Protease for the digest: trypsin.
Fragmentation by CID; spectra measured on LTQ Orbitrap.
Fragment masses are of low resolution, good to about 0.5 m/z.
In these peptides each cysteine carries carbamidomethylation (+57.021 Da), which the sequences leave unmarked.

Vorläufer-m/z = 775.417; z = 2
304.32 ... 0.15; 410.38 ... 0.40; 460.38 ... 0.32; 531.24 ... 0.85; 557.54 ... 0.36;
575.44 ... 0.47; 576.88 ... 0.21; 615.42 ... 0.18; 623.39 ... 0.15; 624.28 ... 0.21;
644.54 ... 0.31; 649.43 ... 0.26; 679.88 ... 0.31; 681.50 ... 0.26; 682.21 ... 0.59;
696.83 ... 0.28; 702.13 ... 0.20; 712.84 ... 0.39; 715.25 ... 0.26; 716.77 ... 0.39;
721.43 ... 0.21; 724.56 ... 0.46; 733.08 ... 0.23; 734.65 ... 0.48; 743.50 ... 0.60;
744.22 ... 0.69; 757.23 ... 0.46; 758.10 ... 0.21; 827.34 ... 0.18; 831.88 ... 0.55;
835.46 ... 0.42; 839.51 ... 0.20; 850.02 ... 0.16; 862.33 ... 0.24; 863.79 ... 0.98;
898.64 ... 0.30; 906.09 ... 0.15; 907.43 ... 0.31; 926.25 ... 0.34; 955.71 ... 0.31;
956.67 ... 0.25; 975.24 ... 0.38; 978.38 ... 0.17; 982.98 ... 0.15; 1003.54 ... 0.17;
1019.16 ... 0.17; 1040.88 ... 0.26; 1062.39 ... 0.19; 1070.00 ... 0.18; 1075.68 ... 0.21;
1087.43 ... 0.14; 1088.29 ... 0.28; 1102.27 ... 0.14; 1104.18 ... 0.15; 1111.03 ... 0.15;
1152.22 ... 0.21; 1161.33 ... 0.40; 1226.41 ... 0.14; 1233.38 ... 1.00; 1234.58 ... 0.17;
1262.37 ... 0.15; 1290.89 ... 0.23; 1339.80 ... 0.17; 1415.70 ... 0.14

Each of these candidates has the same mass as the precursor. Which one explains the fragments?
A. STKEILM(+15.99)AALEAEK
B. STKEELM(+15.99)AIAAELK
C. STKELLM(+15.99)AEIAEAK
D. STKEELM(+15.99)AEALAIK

B fits best.

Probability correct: 99%
Peak labels:
460.38  y4+
531.24  y5+
644.54  y6+
715.25  y7+
862.33  y8+
1233.38  y11+
681.50  y12++
575.44  b5+
835.46  b7+
1234.58  y11+ M+1